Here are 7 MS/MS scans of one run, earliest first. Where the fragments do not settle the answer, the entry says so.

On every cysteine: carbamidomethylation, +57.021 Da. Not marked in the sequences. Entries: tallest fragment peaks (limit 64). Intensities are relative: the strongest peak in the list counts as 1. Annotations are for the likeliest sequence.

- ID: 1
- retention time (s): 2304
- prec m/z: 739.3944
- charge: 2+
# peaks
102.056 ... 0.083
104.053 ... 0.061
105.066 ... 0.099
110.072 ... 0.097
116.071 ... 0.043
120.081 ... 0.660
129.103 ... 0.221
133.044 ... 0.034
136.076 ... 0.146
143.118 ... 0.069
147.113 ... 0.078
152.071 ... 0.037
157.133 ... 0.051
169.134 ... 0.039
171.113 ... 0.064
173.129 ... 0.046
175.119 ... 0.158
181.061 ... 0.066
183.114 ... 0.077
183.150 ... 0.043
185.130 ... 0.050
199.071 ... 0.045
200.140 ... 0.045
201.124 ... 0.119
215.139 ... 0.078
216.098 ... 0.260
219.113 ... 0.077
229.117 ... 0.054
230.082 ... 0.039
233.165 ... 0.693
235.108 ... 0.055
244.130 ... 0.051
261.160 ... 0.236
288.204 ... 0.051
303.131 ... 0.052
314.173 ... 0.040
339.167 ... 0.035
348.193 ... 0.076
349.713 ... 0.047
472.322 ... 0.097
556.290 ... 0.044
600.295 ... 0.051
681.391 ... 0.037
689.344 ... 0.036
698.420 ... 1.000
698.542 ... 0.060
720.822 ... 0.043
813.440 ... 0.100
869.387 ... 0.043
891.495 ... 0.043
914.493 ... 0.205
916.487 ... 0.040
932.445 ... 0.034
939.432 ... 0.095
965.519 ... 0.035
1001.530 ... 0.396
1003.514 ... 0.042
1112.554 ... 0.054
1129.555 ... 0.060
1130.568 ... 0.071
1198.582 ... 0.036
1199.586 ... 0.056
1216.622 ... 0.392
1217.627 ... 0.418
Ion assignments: 175.119 y(1) +R; 288.204 y(2) +L; 472.322 y(4) +AL; 698.420 y(6) +PE; 349.713 y(6)^2+; 813.440 y(7) +D; 914.493 y(8) +T; 1001.530 y(9) +S; 1216.622 y(11) +SQ; 261.160 b(2) +FI; 348.193 b(3) +S; 681.391 y(6)-NH3; 1112.554 y(10)-NH3; 556.290 y(10)-H2O^2+; 1199.586 y(11)-NH3; 600.295 y(11)-NH3^2+; 233.165 a(2); 157.133 AL-CO internal; 173.129 IS-CO internal; 183.114 IS-H2O internal; 185.130 AL internal; 201.124 IS internal; 216.098 SQ internal; 303.131 SQS internal; 314.173 EAL internal; 102.056 immonium E; 120.081 immonium F; 1217.627 y(11) isotope
What it could be:
1. FISQSTDPEALLR with an M+1 precursor - 0.99
Modifications: none | Protein: Cof-like hydrolase (ANACAC_00388, B0MA15) | Protein positions: 171-183 | Taxon: Anaerostipes caccae | Order not shown by the fragments: F1-I2, P8-E9, A10-L11

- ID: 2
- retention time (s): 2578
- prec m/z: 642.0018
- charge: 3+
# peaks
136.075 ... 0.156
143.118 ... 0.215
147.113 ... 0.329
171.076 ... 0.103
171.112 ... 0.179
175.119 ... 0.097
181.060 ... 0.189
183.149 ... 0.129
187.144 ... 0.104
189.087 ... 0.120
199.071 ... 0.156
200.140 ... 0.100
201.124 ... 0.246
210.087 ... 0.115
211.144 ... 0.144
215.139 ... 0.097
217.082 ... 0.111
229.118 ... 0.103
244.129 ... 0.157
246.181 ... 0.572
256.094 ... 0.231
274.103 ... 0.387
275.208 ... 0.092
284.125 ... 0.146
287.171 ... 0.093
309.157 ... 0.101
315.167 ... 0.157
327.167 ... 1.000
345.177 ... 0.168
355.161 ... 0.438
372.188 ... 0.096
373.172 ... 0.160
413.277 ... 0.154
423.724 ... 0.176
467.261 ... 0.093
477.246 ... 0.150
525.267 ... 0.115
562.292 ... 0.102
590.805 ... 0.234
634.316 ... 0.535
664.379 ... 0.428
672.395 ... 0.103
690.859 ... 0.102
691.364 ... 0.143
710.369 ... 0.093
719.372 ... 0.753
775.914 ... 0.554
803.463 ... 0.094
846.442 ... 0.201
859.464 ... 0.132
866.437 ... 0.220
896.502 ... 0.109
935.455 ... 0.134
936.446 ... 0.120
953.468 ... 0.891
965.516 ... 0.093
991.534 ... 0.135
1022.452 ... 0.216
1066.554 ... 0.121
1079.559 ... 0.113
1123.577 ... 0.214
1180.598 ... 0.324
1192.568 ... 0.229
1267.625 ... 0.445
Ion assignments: 147.113 y(1) +K; 246.181 y(2) +V; 664.379 y(5) +FRD; 866.437 y(7) +SD; 953.468 y(8) +S; 1066.554 y(9) +I; 1123.577 y(10) +G; 562.292 y(10)^2+; 1180.598 y(11) +G; 590.805 y(11)^2+; 1267.625 y(12) +S; 634.316 y(12)^2+; 690.859 y(13)^2+ +L; 719.372 y(14)^2+ +G; 775.914 y(15)^2+ +L; 217.082 b(2) +ES; 274.103 b(3) +G; 373.172 b(4) +V; 935.455 y(8)-H2O; 936.446 y(8)-NH3; 710.369 y(14)-H2O^2+; 199.071 b(2)-H2O; 256.094 b(3)-H2O; 355.161 b(4)-H2O; 525.267 b(6)-H2O; 189.087 a(2); 345.177 a(4); 143.118 LG-CO internal; 171.112 LG internal; 201.124 LS internal; 244.129 SGV internal; 315.167 GLSG internal; 691.364 y(13)^2+ isotope
What it could be:
1. ESGVLGLSGGISSDFRDVK with an M+1 precursor - 0.99
Modifications: none | Protein: Acetate kinase (ackA, B0M9X0) | Protein positions: 272-290 | Taxon: Anaerostipes caccae | Order not shown by the fragments: E1-S2, S13-D14, F15-D17

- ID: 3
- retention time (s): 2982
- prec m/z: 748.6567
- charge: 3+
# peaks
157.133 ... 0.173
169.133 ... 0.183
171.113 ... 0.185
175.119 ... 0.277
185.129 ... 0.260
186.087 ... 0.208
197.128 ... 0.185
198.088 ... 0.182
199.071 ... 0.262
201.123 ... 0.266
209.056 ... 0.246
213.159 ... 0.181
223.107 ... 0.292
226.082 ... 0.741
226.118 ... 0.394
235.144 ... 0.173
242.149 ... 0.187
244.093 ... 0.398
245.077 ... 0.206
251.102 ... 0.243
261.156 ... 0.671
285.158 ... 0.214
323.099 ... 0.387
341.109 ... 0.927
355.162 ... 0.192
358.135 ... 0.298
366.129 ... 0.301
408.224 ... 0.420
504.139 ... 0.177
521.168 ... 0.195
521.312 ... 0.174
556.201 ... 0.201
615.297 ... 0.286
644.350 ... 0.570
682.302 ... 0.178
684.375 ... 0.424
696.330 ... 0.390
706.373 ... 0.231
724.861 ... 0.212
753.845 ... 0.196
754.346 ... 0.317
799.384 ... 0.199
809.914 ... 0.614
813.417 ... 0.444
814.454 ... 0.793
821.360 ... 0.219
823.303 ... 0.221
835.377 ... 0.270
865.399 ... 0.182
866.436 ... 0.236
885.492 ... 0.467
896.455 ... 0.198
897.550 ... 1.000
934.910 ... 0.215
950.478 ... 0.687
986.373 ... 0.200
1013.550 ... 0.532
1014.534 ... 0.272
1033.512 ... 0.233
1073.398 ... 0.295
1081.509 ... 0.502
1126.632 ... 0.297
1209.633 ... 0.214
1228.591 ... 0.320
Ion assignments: 261.156 y(2) +NK; 408.224 y(3) +F; 521.312 y(4) +L; 684.375 y(5) +Y; 813.417 y(6) +E; 950.478 y(7) +H; 1081.509 y(8) +M; 1228.591 y(9) +F; 696.330 y(10)^2+ +Y; 753.845 y(11)^2+ +D; 835.377 y(12)^2+ +Y; 244.093 b(2) +EN; 226.082 b(2)-H2O; 341.109 b(3)-H2O; 556.201 b(5)-H2O; 358.135 NDQ internal; 366.129 SYD internal; 754.346 y(11)^2+ isotope
What it could be:
1. ENDQSYDYFMHEYLFNK with an M+1 precursor - 0.99
Modifications: none | Protein: Glucosamine-6-phosphate deaminase (nagB, B0MGE9) | Protein positions: 92-108 | Taxon: Anaerostipes caccae | Order not shown by the fragments: E1-N2, D3-S5, N16-K17

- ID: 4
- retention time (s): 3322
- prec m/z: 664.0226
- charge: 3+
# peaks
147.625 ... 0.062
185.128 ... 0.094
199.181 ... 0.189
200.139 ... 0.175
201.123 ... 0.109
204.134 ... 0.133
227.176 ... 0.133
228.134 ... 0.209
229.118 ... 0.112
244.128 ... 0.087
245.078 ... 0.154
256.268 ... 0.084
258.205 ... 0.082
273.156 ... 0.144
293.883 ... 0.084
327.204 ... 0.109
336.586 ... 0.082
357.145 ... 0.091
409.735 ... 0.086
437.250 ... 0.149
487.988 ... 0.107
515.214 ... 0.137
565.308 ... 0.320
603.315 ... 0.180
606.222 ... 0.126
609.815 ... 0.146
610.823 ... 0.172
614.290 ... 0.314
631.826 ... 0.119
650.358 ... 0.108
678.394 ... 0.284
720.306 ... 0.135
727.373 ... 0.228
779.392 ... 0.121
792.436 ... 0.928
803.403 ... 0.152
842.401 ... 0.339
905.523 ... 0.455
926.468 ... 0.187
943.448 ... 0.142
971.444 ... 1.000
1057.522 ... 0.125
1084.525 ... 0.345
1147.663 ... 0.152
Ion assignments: 437.250 y(3) +YVR; 565.308 y(4) +Q; 678.394 y(5) +I; 792.436 y(6) +N; 905.523 y(7) +I; 614.290 b(5); 727.373 b(6) +I; 842.401 b(7) +D; 971.444 b(8) +E; 1084.525 b(9) +L; 943.448 a(8); 199.181 LI-CO internal; 200.139 QV-CO internal; 201.123 ID-CO internal; 227.176 LI internal; 228.134 QV internal; 229.118 ID internal; 245.078 DE internal
What it could be:
1. DRDQVIDELINIQYVR with an M+1 precursor - 0.99
Modifications: none | Protein: UvrABC system protein B (uvrB, B0MH30) | Protein positions: 187-202 | Taxon: Anaerostipes caccae | Order not shown by the fragments: D1-V5, Y14-R16

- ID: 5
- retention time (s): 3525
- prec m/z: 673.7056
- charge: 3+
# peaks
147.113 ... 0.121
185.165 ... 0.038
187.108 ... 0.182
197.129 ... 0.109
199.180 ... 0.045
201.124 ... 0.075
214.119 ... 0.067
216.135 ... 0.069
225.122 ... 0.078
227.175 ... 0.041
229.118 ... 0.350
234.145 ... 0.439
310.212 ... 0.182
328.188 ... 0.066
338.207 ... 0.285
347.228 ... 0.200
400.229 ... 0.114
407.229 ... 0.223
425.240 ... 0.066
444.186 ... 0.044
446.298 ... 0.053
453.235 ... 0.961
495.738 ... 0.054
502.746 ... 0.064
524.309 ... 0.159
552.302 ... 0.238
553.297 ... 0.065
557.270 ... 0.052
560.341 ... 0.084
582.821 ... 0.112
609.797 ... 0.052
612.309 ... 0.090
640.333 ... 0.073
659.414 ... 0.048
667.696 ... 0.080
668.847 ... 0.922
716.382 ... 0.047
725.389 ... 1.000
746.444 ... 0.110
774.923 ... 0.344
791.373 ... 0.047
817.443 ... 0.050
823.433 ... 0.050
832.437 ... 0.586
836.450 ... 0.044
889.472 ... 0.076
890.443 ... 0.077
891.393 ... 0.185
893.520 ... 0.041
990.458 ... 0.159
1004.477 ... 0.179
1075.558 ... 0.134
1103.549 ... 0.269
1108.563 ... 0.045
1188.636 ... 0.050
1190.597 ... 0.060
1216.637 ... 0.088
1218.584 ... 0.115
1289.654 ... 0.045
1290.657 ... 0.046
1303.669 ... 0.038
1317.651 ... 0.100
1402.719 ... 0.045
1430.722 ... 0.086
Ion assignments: 147.113 y(1) +K; 234.145 y(2) +S; 347.228 y(3) +I; 446.298 y(4) +V; 560.341 y(5) +N; 659.414 y(6) +V; 746.444 y(7) +S; 893.520 y(8) +F; 582.821 y(10)^2+ +RD; 640.333 y(11)^2+ +D; 668.847 y(12)^2+ +G; 725.389 y(13)^2+ +I; 774.923 y(14)^2+ +V; 832.437 y(15)^2+ +D; 216.135 y(2)-H2O; 716.382 y(13)-H2O^2+; 823.433 y(15)-H2O^2+; 225.122 b(2)-NH3; 338.207 b(3)-NH3; 453.235 b(4)-NH3; 552.302 b(5)-NH3; 1108.563 b(10)-NH3; 667.696 precursor-NH3^3+; 187.108 SV internal; 199.180 LI-CO internal; 201.124 IS internal; 214.119 VN internal; 227.175 LI internal; 229.118 ID internal; 328.188 IDV internal; 444.186 GDRD internal
What it could be:
1. QLIDVIGDRDFSVNVISK with an M+1 precursor - 0.95
Modifications: none | Protein: Glucose-6-phosphate isomerase (pgi, B0MH85) | Protein positions: 127-144 | Taxon: Anaerostipes caccae | Order not shown by the fragments: Q1-I3, R9-D10

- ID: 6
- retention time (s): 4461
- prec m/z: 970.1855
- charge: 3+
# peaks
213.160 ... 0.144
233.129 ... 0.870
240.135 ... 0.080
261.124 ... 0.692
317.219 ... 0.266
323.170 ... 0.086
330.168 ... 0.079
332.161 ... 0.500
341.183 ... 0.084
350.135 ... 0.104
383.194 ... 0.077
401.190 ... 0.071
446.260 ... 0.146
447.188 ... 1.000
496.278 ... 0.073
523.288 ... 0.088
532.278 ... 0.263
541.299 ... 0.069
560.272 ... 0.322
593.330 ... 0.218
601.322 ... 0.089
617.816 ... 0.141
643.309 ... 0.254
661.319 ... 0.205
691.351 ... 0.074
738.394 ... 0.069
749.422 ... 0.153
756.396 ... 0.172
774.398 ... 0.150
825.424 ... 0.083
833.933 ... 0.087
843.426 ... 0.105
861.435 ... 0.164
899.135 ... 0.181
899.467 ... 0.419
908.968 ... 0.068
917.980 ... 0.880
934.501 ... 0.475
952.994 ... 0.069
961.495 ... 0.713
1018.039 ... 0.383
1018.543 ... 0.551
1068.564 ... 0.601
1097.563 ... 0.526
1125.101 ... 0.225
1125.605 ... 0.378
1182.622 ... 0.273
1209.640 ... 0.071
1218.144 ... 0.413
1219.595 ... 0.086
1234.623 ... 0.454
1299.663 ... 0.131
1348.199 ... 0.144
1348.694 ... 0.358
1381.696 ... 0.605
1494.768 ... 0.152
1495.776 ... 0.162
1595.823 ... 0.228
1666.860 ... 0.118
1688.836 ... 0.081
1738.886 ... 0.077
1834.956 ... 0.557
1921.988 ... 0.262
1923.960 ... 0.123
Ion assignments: 317.219 y(3) +GLK; 446.260 y(4) +E; 593.330 y(5) +F; 749.422 y(7) +GV; 934.501 y(9) +GQ; 1097.563 y(10) +Y; 1234.623 y(11) +H; 617.816 y(11)^2+; 1381.696 y(12) +F; 691.351 y(12)^2+; 1494.768 y(13) +I; 1595.823 y(14) +T; 1666.860 y(15) +A; 833.933 y(15)^2+; 1834.956 y(17) +PA; 917.980 y(17)^2+; 1921.988 y(18) +S; 961.495 y(18)^2+; 1018.039 y(19)^2+ +L; 1068.564 y(20)^2+ +T; 1125.101 y(21)^2+ +L; 1182.622 y(22)^2+ +D; 1218.144 y(23)^2+ +A; 1299.663 y(24)^2+ +Y; 1348.199 y(25)^2+ +P; 899.135 y(25)^3+; 213.160 b(2) +IV; 825.424 y(15)-NH3^2+; 908.968 y(17)-H2O^2+; 952.994 y(18)-NH3^2+; 233.129 PY-CO internal; 240.135 PAA internal; 261.124 PY internal; 330.168 DLT internal; 332.161 PYA internal; 341.183 PAAT internal; 350.135 YAD internal; 447.188 PYAD internal; 560.272 PYADL internal; 661.319 PYADLT internal; 899.467 y(25)^3+ isotope; 1018.543 y(19)^2+ isotope; 1125.605 y(21)^2+ isotope; 1348.694 y(25)^2+ isotope; 1495.776 y(13) isotope
What it could be:
1. IVPYADLTLSPAATIFHYGQGVFEGLK with an M+1 precursor - 0.99
Modifications: none | Protein: Branched-chain-amino-acid aminotransferase (ilvE, B0M927) | Protein positions: 48-74 | Taxon: Anaerostipes caccae | Order not shown by the fragments: I1-V2, P11-A12, G19-Q20, G21-V22, G25-K27

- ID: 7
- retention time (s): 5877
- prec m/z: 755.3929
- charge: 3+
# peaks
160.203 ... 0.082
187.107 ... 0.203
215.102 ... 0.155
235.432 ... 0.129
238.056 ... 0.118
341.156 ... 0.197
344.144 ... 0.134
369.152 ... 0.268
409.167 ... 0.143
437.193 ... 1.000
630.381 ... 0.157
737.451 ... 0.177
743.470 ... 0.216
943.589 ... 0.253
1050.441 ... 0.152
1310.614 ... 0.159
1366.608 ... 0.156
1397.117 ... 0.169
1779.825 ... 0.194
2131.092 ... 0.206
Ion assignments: 630.381 y(6); 743.470 y(7) +I; 943.589 y(9) +SL; 215.102 b(2) +DV; 344.144 b(3) +E; 2131.092 y(21)-NH3; 187.107 a(2)
What it could be:
1. DVEVGVM(+15.99)METAAASLIADILAK with an M+1 precursor - 0.30
2. DVEVGVMM(+15.99)ETAAASLIADILAK with an M+1 precursor - 0.30

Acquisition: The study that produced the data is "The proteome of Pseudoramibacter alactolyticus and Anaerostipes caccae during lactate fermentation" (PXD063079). Organisms in this study: Anaerostipes caccae and Pseudoramibacter alactolyticus. Proteomics of the chain-elongating bacteria Pseudoramibacter alactolyticus and Anaerostipes caccae grown on lactate with added acetate. For P. alactolyticus, the effect of leaving out acetate on the soluble proteome was also tested by comparing cultures grown on lactate with and without acetate. Recorded for this sample: material: cells; time: mid-exponential phase. Peptides were produced with trypsin as the protease. Instrument used: Q Exactive. Fragmentation used: HCD.